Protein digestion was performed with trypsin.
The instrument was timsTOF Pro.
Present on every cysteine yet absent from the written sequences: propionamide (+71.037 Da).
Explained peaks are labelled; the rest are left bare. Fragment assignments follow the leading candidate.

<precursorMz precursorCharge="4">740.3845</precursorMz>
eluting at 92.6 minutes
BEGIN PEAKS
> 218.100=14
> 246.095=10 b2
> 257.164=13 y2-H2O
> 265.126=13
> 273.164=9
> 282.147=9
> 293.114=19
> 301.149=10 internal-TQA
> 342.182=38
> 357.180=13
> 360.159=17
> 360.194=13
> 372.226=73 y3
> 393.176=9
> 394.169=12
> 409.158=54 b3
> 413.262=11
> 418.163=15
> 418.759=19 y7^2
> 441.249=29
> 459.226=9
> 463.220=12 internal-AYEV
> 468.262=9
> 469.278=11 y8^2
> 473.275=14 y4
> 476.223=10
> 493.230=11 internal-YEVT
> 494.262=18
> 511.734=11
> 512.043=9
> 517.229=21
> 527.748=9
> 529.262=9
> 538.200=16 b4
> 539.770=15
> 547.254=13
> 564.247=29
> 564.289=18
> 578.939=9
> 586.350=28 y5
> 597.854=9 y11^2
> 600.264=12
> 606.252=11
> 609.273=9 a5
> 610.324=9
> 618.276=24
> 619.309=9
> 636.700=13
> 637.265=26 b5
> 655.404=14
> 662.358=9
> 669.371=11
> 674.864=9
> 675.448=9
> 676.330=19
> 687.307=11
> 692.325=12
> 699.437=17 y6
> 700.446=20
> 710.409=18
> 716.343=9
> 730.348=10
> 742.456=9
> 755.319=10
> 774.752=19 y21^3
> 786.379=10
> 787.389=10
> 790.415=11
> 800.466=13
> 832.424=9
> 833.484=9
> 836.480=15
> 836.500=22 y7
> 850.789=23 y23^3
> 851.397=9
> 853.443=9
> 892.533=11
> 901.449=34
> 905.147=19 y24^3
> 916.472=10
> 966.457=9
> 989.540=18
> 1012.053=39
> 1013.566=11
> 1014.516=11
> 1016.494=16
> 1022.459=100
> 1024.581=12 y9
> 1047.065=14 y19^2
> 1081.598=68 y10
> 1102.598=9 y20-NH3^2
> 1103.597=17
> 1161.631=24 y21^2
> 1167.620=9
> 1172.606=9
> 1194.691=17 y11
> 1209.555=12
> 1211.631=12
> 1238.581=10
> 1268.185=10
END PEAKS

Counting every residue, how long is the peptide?
26 residues in total.

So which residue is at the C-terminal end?
Residue: lysine (K).

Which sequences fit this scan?
CAYEVTQAN[Deamidated]GKWEVLIGSTHILTPQK, probable

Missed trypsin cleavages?
1 left uncut: after K11.

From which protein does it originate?
Syntaxin-binding protein 1 (STXBP1, P61764), residues 552 to 577.

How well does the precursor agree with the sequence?
The calculated m/z comes out at 740.3812, for an error of +4.5 ppm.